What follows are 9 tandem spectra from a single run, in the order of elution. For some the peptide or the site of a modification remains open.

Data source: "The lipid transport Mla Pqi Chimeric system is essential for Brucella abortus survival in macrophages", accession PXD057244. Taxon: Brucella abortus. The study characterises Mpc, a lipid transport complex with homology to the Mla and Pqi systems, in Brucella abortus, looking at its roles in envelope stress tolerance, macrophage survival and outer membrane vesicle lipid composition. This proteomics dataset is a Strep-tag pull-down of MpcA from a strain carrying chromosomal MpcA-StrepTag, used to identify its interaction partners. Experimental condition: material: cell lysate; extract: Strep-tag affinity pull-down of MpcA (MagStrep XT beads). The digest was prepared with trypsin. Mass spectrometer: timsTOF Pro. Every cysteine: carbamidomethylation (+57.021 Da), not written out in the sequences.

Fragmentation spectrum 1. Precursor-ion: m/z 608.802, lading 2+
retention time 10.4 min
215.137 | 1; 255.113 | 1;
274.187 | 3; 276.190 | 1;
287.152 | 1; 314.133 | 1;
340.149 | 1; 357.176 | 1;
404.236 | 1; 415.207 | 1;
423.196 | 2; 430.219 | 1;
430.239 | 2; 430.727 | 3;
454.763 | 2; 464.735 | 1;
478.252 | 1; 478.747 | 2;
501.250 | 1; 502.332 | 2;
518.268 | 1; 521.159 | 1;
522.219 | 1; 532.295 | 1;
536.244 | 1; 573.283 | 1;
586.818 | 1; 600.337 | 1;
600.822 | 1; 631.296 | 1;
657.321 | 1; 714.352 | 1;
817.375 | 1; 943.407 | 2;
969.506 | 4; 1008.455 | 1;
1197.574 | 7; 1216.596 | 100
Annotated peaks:
mz,ion
274.187,y2
430.219,y7(2+)
943.407,b8
657.321,y5-NH3
714.352,y6-NH3
340.149,b3-H2O
215.137,a2
1216.596,precursor
Likeliest peptide: ELDQGRDEVR (confidence 0.60)

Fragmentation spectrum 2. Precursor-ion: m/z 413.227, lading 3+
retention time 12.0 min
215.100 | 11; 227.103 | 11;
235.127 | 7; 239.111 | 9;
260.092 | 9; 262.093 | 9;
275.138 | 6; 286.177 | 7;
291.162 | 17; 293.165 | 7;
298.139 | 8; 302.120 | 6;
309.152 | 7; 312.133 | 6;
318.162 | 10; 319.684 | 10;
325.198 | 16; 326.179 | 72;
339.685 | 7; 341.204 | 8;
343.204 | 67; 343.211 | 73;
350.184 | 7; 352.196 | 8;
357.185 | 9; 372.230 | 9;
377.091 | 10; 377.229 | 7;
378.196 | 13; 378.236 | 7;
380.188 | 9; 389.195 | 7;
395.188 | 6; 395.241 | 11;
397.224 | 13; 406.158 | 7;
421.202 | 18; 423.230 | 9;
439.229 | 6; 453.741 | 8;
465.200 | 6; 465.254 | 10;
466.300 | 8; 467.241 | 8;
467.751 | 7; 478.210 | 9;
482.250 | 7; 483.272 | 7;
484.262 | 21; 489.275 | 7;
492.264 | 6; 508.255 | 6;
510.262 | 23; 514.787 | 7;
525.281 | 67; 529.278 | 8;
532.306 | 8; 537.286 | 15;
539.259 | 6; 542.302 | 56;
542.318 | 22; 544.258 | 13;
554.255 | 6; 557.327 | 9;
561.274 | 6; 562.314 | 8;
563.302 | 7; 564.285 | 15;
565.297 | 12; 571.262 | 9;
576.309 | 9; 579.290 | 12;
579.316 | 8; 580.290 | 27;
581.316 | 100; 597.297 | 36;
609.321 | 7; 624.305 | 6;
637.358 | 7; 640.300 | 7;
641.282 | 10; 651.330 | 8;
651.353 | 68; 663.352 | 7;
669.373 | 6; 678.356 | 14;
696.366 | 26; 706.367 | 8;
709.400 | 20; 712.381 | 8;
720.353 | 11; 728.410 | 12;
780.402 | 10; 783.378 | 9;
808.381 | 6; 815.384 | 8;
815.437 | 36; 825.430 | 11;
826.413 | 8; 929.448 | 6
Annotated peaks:
mz,ion
343.211,y3
542.302,y5
728.410,y7
815.437,y8
286.177,b3
423.230,b4
510.262,b5
597.297,b6
696.366,b7
325.198,y3-H2O
326.179,y3-NH3
397.224,y4-NH3
525.281,y5-NH3
467.751,y9-H2O(2+)
492.264,b5-H2O
579.290,b6-H2O
678.356,b7-H2O
339.685,b7-H2O(2+)
439.229,b9-H2O(2+)
395.241,a4
352.196,int. LTH
Likeliest peptide: ALTHSSVQAPAR (confidence 0.99)

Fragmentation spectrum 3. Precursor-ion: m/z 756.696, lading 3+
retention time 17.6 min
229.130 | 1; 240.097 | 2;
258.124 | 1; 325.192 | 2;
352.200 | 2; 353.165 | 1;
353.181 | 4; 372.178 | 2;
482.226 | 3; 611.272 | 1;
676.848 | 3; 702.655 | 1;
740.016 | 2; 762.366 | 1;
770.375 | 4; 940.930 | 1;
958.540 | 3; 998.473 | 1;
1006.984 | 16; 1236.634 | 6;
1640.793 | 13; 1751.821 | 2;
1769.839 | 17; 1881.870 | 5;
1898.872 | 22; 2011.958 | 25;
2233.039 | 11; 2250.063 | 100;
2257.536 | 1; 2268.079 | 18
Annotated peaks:
mz,ion
958.540,y7
1236.634,y9
770.375,y12(2+)
1640.793,y13
1769.839,y14
1898.872,y15
2011.958,y16
1751.821,y14-H2O
940.930,y15-H2O(2+)
240.097,b2-NH3
352.200,b3-H2O
353.181,b3-NH3
482.226,b4-NH3
611.272,b5-NH3
229.130,a2
2268.079,precursor
372.178,int. IEE
Likeliest peptide: QQIEETTSDYDREKLQER (confidence 0.90)

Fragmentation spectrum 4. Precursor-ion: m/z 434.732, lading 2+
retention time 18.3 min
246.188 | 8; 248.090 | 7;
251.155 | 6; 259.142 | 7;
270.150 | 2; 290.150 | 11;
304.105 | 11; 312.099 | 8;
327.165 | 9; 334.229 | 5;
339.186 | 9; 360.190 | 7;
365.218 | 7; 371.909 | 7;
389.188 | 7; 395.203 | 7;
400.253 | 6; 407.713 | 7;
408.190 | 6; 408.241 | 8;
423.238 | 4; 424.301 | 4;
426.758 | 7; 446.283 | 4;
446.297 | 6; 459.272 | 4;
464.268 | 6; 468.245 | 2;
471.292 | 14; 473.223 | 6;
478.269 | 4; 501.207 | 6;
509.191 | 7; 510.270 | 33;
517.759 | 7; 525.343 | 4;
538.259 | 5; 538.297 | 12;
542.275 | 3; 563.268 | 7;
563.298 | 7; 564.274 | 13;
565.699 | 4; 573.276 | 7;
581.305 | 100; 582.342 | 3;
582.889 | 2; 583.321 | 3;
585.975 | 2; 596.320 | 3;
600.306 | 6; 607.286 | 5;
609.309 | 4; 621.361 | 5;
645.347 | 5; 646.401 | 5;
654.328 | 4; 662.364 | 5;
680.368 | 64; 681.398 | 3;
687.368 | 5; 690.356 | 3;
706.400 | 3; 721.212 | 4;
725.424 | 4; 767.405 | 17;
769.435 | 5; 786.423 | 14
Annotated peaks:
mz,ion
423.238,y3
510.270,y4
581.305,y5
680.368,y6
767.405,y7
259.142,y2-NH3
563.298,y5-H2O
564.274,y5-NH3
662.364,y6-H2O
270.150,b3-H2O
Likeliest peptide: TSVASFTR (confidence 0.99)

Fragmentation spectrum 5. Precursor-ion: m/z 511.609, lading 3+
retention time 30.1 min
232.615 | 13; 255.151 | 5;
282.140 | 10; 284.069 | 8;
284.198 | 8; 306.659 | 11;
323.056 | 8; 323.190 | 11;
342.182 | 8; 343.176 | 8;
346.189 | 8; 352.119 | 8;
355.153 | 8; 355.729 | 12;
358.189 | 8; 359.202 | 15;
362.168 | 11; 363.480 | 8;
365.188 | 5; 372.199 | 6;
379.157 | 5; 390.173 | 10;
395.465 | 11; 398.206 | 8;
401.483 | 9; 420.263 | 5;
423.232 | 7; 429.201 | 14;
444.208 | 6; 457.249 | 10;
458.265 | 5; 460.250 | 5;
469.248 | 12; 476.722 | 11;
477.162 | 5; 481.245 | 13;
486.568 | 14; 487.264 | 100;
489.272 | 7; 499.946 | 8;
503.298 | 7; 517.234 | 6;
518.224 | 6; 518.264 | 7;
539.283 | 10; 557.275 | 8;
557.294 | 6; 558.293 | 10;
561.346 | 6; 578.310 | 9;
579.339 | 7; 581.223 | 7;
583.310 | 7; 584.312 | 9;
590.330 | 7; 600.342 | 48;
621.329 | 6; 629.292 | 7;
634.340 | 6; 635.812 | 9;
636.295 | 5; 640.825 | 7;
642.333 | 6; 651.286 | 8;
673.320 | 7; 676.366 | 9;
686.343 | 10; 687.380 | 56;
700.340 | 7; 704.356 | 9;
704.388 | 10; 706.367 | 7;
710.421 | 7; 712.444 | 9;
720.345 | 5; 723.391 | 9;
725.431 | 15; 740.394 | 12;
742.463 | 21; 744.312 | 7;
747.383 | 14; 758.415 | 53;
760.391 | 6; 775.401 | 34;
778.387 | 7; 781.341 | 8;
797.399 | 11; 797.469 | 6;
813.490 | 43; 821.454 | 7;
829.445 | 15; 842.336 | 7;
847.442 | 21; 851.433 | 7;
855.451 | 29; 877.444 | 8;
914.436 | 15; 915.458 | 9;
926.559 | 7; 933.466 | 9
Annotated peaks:
mz,ion
359.202,y3
487.264,y4
600.342,y5
687.380,y6
758.415,y7
829.445,y8
444.208,b4
557.294,b5
704.356,b6
775.401,b7
933.466,b9
342.182,y3-NH3
469.248,y4-H2O
583.310,y5-NH3
740.394,y7-H2O
539.283,b5-H2O
686.343,b6-H2O
915.458,b9-H2O
676.366,a6
Likeliest peptide: KEGELFAASLQSPR (confidence 0.99)

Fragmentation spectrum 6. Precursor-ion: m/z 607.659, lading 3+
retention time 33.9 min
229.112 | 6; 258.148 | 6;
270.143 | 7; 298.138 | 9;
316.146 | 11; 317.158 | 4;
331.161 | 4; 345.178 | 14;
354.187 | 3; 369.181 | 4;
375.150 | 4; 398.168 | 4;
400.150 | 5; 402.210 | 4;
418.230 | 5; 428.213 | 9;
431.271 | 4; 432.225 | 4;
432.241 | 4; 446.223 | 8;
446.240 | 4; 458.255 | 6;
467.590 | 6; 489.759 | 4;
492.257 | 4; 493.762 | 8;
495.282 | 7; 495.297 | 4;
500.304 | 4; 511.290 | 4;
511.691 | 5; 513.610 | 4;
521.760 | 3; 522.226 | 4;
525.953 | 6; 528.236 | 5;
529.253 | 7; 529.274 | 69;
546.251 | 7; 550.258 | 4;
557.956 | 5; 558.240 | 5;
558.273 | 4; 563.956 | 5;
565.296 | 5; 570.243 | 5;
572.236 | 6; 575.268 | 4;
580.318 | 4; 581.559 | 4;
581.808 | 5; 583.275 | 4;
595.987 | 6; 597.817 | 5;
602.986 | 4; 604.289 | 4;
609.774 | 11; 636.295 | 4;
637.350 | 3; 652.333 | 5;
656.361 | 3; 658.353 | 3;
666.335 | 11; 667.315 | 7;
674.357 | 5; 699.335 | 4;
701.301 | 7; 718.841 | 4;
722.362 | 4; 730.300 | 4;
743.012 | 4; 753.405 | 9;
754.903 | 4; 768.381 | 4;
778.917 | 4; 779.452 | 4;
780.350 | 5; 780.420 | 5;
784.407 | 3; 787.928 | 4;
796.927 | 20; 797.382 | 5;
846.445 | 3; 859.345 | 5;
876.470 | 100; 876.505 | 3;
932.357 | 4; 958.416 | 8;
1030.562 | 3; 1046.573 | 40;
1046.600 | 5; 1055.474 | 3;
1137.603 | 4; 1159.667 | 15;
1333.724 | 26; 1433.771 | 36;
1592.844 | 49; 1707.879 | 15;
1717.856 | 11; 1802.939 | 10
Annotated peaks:
mz,ion
432.225,y4
529.274,y5
666.335,y6
876.470,y8
495.282,y9(2+)
1046.573,y10
1159.667,y11
1333.724,y13
753.405,y15(2+)
1592.844,y16
796.927,y16(2+)
1707.879,y17
316.146,b3
575.268,b6
658.353,y13-H2O(2+)
787.928,y16-H2O(2+)
298.138,b3-H2O
369.181,b4-H2O
1137.603,b12-H2O
258.148,int. SLG
345.178,int. SSLG
375.150,int. DSAT
Likeliest peptide: LDSATSSLGIPLHPGAER (confidence 0.99)

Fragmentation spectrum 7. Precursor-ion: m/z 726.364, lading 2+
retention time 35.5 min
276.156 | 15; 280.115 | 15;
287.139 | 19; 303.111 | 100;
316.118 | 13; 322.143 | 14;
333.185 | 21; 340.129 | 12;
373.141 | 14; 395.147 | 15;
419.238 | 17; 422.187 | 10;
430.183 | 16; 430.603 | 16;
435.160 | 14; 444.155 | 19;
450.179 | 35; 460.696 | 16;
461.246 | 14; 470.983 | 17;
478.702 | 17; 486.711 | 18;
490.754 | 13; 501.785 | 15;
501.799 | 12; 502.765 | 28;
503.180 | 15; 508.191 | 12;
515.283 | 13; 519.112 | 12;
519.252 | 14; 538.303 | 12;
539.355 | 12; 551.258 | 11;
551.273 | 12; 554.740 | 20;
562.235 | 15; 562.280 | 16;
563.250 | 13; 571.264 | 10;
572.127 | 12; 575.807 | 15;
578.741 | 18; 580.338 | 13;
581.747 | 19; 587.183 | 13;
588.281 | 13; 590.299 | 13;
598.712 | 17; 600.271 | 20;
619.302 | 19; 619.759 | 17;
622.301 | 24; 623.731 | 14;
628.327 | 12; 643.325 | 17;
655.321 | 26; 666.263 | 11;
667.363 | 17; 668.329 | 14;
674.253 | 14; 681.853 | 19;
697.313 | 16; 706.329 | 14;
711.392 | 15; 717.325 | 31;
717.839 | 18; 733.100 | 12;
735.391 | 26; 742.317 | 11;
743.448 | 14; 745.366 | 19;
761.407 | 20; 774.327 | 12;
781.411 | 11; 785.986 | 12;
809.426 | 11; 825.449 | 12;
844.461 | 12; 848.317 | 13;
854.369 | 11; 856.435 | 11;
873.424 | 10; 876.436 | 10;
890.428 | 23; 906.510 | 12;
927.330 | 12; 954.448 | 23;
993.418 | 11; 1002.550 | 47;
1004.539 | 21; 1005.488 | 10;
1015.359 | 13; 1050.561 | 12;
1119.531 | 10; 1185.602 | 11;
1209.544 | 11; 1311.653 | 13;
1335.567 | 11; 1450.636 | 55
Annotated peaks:
mz,ion
276.156,y2
551.273,y5
622.301,y6
735.391,y7
1002.550,y10
501.785,y10(2+)
655.321,y12(2+)
303.111,b3
450.179,b4
717.325,b7
681.853,y13-H2O(2+)
422.187,a4
717.839,precursor-NH3(2+)
Likeliest peptide: AACFPGIIATSSEK (confidence 0.99)

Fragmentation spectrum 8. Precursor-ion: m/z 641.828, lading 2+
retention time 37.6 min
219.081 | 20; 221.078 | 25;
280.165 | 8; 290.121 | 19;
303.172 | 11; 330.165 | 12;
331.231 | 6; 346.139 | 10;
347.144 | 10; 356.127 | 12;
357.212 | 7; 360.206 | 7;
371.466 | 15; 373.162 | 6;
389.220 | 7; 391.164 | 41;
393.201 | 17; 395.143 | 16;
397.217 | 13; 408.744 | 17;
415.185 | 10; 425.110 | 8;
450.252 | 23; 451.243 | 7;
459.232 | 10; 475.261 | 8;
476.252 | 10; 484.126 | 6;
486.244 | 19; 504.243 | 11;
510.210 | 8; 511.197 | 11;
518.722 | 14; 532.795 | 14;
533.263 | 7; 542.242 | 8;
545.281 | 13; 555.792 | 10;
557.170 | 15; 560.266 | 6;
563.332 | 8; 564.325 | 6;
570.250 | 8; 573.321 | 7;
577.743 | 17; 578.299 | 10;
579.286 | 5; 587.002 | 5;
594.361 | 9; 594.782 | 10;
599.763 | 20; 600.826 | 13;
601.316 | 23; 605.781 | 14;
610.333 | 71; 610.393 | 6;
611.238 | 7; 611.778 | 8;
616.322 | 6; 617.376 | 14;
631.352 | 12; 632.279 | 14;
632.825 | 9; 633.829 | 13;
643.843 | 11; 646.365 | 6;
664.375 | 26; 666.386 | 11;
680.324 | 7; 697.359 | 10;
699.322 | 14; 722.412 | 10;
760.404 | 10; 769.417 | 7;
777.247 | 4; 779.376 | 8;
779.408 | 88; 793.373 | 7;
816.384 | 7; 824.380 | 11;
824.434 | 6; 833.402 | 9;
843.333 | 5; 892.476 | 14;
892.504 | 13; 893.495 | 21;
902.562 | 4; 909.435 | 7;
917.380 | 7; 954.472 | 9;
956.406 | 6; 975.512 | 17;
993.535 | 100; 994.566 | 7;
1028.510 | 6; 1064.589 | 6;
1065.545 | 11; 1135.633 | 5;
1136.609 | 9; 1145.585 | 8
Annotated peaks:
mz,ion
303.172,y2
450.252,y3
563.332,y4
664.375,y5
779.408,y6
892.476,y7
993.535,y8
1064.589,y9
532.795,y9(2+)
1135.633,y10
219.081,b2
290.121,b3
391.164,b4
504.243,b5
833.402,b8
646.365,y5-H2O
975.512,y8-H2O
486.244,b5-H2O
769.417,b8-CH4SO
476.252,a5
632.825,precursor-H2O(2+)
330.165,int. TLD
357.212,int. AATL
389.220,int. IFQ
Likeliest peptide: M[+15.9949]AATLDTIFQR (confidence 0.99)

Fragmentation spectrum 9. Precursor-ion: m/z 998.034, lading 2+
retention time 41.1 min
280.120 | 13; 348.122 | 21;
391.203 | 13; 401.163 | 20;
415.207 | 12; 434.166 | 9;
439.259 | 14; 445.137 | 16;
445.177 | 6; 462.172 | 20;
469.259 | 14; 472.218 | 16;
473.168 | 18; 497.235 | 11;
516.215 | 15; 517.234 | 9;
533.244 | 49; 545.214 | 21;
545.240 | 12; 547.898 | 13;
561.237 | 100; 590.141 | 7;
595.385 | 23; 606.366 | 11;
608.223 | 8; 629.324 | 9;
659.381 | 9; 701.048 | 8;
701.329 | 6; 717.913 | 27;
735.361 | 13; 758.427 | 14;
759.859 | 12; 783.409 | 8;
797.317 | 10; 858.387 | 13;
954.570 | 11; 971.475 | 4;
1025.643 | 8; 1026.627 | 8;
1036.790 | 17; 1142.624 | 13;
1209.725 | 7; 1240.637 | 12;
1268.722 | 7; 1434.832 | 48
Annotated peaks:
mz,ion
659.381,y6
758.427,y7
954.570,y9
1209.725,y12
1434.832,y15
717.913,y15(2+)
348.122,b3
462.172,b4
561.237,b5
445.137,b4-NH3
497.235,b5-CH4SO
533.244,a5
Likeliest peptide: AEM[+15.9949]NVPAGAIAPVVVLDANK (confidence 0.90)